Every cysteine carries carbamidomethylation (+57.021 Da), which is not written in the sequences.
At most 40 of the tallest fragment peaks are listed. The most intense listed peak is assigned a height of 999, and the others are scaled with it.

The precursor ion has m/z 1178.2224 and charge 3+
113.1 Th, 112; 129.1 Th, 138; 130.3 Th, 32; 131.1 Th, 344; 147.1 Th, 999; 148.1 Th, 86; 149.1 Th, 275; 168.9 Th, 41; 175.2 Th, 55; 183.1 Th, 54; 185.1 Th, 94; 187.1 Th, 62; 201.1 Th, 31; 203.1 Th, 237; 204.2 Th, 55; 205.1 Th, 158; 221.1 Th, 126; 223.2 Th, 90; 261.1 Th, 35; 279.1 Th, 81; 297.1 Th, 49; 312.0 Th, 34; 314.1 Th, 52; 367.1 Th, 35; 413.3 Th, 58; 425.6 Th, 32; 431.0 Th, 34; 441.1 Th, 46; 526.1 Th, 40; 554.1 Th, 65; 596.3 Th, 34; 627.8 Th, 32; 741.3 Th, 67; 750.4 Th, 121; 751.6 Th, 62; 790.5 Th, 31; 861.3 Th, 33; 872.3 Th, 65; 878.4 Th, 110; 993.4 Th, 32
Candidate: LPGQTEDPAELMLDNYDTM[+15.9949]YLLDQPVIEHR
Assignment confidence: tentative, 50%
Alternative assignments: LPGQTEDPAELM[+15.9949]LDNYDTMYLLDQPVIEHR, tentative, 40%
Same sequence; the site is what is uncertain.
Ions assigned, assuming the first:
mz,ion
175.2,y1
183.1,a2
221.1,y3++
312.0,y2
441.1,y3
741.3,b7
750.4,y6
878.4,y7

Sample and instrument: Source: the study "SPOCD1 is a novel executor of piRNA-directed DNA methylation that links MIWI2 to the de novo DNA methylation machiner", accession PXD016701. Biological source: Mus musculus. Recorded for this sample: material: foetal testis; time: embryonic day 16.5; genotype: Spocd1 HA-tagged (Spocd1HA/+); treatment: benzonase; extract: anti-HA immunoprecipitation. Peptides were produced with trypsin as the protease. Mass spectrometer: Orbitrap Fusion Lumos. Fragmentation method: HCD. Fragment masses are of low resolution, good to about 0.5 m/z.